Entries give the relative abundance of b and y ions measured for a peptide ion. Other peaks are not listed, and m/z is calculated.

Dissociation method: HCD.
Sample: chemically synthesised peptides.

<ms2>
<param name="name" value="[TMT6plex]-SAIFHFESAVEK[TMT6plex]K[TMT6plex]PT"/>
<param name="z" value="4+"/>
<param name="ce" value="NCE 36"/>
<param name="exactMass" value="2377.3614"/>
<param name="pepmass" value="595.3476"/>
<mz>648.392 723.932 797.466 393.229 659.411 501.323 615.895 531.284 580.376 388.239 466.763 785.451 466.321 530.842 577.666 217.118 574.801 865.996 120.066 610.319 721.424 317.202</mz>
<intensity>1000 613 564 548 484 436 210 161 145 129 113 113 97 81 81 48 48 48 32 32 32 16</intensity>
<label>"b4" "y9++" "y10++" "b5++" "y8++" "b3" "y7++" "b7++" "y6++" "b2" "b6++" "b5" "y4++" "y5++" "y11+++" "y2" "b8++" "y11++" "y1" "b9++" "b13+++" "b1"</label>
</ms2>

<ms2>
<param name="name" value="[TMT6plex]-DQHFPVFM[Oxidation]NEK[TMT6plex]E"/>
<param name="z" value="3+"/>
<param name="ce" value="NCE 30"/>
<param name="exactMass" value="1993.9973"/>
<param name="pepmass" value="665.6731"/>
<mz>379.195 610.315 305.661 477.256 757.383 619.818 427.722 748.404 505.318 473.256 345.197 550.790 1042.508 624.308 634.361 895.439 521.757 693.352 1238.629 448.223 953.504 681.329 374.706 745.850 1141.576 1100.573 854.436</mz>
<intensity>1000 900 780 650 640 560 370 350 290 260 220 200 170 150 150 130 120 100 90 70 60 50 30 30 30 20 10</intensity>
<label>"b4++" "b3" "b3++" "b6++" "b4" "y8++" "b5++" "y4" "y2" "b2" "b1" "b7++" "y6" "b8++" "y3" "y5" "y6++" "y9++" "y8" "y5++" "b6" "b9++" "y4++" "b10++" "y7" "b7" "b5"</label>
</ms2>

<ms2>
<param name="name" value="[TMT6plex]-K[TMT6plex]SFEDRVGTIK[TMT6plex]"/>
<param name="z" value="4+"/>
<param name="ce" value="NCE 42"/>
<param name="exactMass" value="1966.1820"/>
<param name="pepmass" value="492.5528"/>
<mz>376.276 533.303 451.803 647.429 489.360 475.789 509.316 411.268 690.888 746.497 407.905 337.734 590.407 294.218 573.838 796.464 660.887 493.617 531.312 245.184 611.353 739.922 1065.598</mz>
<intensity>1000 729 457 457 432 370 333 222 210 210 173 123 99 86 74 62 49 37 37 25 25 25 25</intensity>
<label>"y1" "b5++" "y6++" "y4" "y2" "b4++" "y7++" "b3++" "y10++" "y5" "b6+++" "b2++" "y3" "b1++" "y8++" "b10++" "b7++" "b9+++" "b10+++" "y2++" "b6++" "b9++" "b5"</label>
</ms2>